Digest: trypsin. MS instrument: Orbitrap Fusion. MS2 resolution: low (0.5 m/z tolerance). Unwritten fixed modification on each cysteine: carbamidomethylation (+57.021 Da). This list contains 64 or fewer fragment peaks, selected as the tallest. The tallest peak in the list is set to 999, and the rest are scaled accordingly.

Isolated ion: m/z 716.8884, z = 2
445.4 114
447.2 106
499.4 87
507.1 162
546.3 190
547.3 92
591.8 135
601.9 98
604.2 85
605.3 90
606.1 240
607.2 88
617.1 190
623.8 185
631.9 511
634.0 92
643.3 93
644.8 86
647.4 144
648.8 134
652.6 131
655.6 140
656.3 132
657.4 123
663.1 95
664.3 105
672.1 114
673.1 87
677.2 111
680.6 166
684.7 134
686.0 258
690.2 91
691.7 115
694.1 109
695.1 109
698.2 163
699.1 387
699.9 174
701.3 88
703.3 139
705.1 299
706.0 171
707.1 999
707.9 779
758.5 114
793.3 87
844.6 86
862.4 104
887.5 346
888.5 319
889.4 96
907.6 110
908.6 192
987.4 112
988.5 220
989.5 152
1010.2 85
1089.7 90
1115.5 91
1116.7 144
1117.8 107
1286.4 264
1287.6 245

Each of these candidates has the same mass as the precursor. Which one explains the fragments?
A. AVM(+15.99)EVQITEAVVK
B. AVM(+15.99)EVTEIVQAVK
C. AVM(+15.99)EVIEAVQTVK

B, AVM(+15.99)EVTEIVQAVK.

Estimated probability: 99%
Peak identities:
y4: 445.4
y8: 887.5
y10: 1115.5
y11++: 631.9
b4: 447.2
b5: 546.3
b6: 647.4
b9: 988.5
b10: 1116.7
b5 13C: 547.3
b9 13C: 989.5
b10 13C: 1117.8